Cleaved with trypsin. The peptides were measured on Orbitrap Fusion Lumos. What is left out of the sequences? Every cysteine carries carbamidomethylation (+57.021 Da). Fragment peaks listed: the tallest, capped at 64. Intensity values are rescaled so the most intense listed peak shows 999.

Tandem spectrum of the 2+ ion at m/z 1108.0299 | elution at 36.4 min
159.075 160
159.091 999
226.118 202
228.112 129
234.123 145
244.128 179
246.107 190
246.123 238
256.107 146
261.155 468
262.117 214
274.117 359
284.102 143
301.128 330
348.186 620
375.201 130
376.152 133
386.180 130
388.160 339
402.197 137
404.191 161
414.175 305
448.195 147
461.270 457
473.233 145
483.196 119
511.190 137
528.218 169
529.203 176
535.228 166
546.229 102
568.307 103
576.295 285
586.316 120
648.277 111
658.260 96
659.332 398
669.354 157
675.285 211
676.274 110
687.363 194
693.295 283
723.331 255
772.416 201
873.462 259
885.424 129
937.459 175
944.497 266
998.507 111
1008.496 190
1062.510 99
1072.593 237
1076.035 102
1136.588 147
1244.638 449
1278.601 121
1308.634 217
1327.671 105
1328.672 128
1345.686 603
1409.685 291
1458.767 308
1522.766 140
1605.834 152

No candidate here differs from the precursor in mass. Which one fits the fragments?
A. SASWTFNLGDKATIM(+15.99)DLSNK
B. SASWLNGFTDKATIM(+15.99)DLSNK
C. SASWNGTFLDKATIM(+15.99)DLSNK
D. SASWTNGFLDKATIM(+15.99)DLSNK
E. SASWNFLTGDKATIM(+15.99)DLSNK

E
b and y ions matched to peaks: 12 for A, 11 for B, 12 for C, 11 for D and 16 for E.

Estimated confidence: high, 99%
Ions assigned: y_2 = 261.16 | y_3 = 348.19 | y_4 = 461.27 | y_5 = 576.30 | y_6 = 723.33 | y_8 = 937.46 | y_9 = 1008.50 | y_10 = 1136.59 | y_12 = 1308.63 | y_13 = 1409.69 | y_14 = 1522.77 | b_2 = 159.08 | b_3 = 246.11 | b_5 = 546.23 | b_6 = 693.30 | b_12 = 1278.60 | y_2-NH3 = 244.13 | y_6-CH4SO = 659.33 | y_7-CH4SO = 772.42 | y_8-CH4SO = 873.46 | y_9-CH4SO = 944.50 | y_10-CH4SO = 1072.59 | y_12-CH4SO = 1244.64 | y_13-CH4SO = 1345.69 | y_14-CH4SO = 1458.77 | y_15-CH4SO = 1605.83 | b_4-H2O = 414.18 | b_5-H2O = 528.22 | b_5-NH3 = 529.20 | b_6-H2O = 675.29 | b_6-NH3 = 676.27 | p-CH4SO^2 = 1076.04 | internal NF-CO = 234.12 | internal SW-CO = 246.12 | internal SW-H2O = 256.11 | internal NF = 262.12 | internal SW = 274.12 | internal WN = 301.13 | internal NFL = 375.20 | internal IM(+15.99)D = 376.15 | internal SWN = 388.16 | internal TGDK = 402.20 | internal WNF = 448.20 | internal SWNF = 535.23 | imm. W = 159.09